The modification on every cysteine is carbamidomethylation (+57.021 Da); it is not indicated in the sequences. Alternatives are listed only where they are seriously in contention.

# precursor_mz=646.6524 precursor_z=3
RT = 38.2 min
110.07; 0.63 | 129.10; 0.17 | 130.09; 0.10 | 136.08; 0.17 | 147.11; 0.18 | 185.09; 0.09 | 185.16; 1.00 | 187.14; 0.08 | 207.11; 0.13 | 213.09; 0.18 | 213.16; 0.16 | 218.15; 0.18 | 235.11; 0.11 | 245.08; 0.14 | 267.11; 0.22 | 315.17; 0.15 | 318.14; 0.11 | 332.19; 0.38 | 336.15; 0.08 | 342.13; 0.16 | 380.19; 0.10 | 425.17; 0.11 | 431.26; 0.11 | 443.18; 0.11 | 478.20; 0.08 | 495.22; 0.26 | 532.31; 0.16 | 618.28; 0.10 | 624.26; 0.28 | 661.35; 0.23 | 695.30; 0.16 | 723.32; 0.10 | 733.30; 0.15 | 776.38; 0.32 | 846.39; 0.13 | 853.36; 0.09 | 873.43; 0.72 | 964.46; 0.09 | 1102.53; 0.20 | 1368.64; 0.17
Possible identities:
- LVDEIHEAGTPDETVNAK: confident
Mods: none
Elemental formula: C82H132N22O32
Calculated mass: 1936.9378 Da
Source protein: Glutaconyl-CoA decarboxylase subunit alpha (HMPREF9195_01433, A0AA87TER5)
Protein positions: 41-58
Peaks accounted for: {"imm(H)": 110.07, "y1-18": 129.10, "y1-17": 130.09, "y1": 147.11, "int. PD-28": 185.09, "a2": 185.16, "int. PD": 213.09, "b2": 213.16, "y2": 218.15, "int. DE": 245.08, "int. HE": 267.11, "y3-17": 315.17, "y3": 332.19, "int. PDE": 342.13, "int. EIH": 380.19, "y4": 431.26, "int. TPDE": 443.18, "int. DEIH": 495.22, "y5": 532.31, "y6": 661.35, "y7": 776.38, "y8": 873.43, "b9": 964.46, "y11": 1102.53, "y13": 1368.64}

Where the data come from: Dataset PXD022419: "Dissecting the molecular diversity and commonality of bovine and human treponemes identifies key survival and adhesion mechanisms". Sample details: material: cell pellet. Cleavage enzyme: trypsin. Instrument used: Q Exactive.